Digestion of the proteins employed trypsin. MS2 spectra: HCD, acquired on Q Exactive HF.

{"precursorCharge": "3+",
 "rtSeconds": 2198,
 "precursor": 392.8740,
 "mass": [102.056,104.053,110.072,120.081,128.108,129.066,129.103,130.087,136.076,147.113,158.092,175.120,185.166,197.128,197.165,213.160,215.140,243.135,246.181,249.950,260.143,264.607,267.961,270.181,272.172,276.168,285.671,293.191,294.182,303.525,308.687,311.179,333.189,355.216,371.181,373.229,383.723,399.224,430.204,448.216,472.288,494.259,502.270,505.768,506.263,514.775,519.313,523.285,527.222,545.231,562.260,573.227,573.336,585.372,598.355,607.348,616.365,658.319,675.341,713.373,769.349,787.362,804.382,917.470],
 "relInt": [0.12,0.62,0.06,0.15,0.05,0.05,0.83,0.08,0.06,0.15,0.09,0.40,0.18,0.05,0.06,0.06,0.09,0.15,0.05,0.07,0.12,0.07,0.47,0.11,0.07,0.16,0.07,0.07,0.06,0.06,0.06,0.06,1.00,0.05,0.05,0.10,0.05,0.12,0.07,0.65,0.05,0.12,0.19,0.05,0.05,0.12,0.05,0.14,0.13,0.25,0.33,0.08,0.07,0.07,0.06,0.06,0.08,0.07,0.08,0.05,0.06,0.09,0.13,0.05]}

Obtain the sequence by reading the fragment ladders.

The neutral mass is 1175.600 Da for the 3+ precursor at m/z 392.8740.

From a start of water plus a proton (19.018), the y ions read from the C-terminal end:
y1 175.120: +156.102 = R
y2 276.168: +101.048 = T
y3 333.189: +57.021 = G
y4 448.216: +115.027 = D
y5 562.260: +114.044 = N
y6 675.341: +113.081 = L/I
y7 804.382: +129.041 = E
y8 917.470: +113.088 = L/I
The whole peptide (MH+) lies 259.14 above the last y ion, matching a gap (could be K + M, in either order)

Take a proton (1.007) as the start and read the b series from the N-terminus:
b2 260.143: +259.136 = a gap (could be K + M, in either order)
b3 373.229: +113.086 = L/I
b4 502.270: +129.041 = E

These steps get as far as [259.136]LELNDGTR, leaving the gaps open. Leu and Ile weigh the same, so both are written L.

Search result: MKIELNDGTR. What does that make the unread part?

259.136 Da is MK, whose residues add up to 259.135.
Total: 1175.597 Da calculated, 1175.600 Da from the precursor.

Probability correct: 99%
Matched peaks: 102.056 = immonium E, 104.053 = immonium M, 158.092 = y1-NH3, 175.120 = y1, 215.140 = internal IE-CO, 243.135 = internal IE, 260.143 = b2, 276.168 = y2, 333.189 = y3, 355.216 = b3-H2O, 373.229 = b3, 430.204 = y4-H2O, 448.216 = y4, 502.270 = b4, 514.775 = y9-NH3++, 523.285 = y9++, 545.231 = y5-NH3, 562.260 = y5, 658.319 = y6-NH3, 675.341 = y6, 787.362 = y7-NH3, 804.382 = y7, 917.470 = y8